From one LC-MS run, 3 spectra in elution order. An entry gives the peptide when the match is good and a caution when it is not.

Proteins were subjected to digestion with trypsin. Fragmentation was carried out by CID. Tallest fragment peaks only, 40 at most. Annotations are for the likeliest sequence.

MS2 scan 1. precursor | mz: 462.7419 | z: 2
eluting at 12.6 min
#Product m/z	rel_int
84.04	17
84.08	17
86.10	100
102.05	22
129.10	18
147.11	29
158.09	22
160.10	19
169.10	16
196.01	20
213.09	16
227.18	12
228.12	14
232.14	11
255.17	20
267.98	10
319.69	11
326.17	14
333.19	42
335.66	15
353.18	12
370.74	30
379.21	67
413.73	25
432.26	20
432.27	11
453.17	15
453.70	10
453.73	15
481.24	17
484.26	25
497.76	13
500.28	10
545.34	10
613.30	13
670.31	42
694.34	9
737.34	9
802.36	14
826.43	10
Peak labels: y1 +K at 147.11, y4 +HEA at 484.26, y5 +E at 613.30, y6 +G at 670.31, y6++ at 335.66, b2 +(fo)-LI at 255.17, a2 at 227.18, precursor-H2O++ at 453.73, immonium E-H2O at 84.04, immonium K-NH3 at 84.08, immonium L/I at 86.10, immonium E at 102.05
Likeliest peptide: (fo)-LIGEHEAK (0.70) or another sequence or form (0.30)

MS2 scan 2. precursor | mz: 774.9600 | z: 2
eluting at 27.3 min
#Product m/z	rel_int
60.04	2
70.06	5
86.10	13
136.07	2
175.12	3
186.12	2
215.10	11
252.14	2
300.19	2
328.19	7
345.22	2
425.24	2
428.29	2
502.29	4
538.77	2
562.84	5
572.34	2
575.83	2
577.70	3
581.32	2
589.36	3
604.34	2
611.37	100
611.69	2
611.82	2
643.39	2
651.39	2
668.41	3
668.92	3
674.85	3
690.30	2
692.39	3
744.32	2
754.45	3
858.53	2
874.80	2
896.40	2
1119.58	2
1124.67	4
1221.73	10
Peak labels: y1 +R at 175.12, y3 +AV at 345.22, y6 +VAQ at 643.39, y11 at 1124.67, y11++ at 562.84, y12 +P at 1221.73, y12++ at 611.37, b2 +DV at 215.10, b3 +I at 328.19, b4 +P at 425.24, b7 +PGI at 692.39, a3 at 300.19, immonium P at 70.06, immonium L/I at 86.10
Likeliest peptide: DVIPPGITIVAQAVR (0.99)
Molecular formula: C70H121N19O20
Backbone bonds with an ion: 7 of 14

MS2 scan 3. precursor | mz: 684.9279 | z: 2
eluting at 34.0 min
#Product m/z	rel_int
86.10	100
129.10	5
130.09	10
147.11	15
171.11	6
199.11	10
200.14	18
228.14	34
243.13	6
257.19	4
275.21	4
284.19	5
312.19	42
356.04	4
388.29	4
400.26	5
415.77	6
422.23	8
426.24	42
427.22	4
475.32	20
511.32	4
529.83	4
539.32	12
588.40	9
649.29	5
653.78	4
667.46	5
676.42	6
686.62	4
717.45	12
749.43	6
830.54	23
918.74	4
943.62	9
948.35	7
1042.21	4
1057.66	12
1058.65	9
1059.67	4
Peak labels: y1 +K at 147.11, y2 +K at 275.21, y3 +L at 388.29, y4 +S at 475.32, y5 +L at 588.40, y6 +E at 717.45, y7 +L at 830.54, y7++ at 415.77, y8 +I at 943.62, y9 +N at 1057.66, b2 +(fo)-GI at 199.11, b3 +L at 312.19, b4 +N at 426.24, b5 +I at 539.32, y1-H2O at 129.10, a2 at 171.11, a3 at 284.19, precursor-NH3++ at 676.42, int LN at 228.14, int LE at 243.13, immonium L/I at 86.10
Likeliest peptide: (fo)-GILNILELSLKK (0.90)
Molecular formula: C63H113N15O18
Backbone bonds with an ion: 10 of 11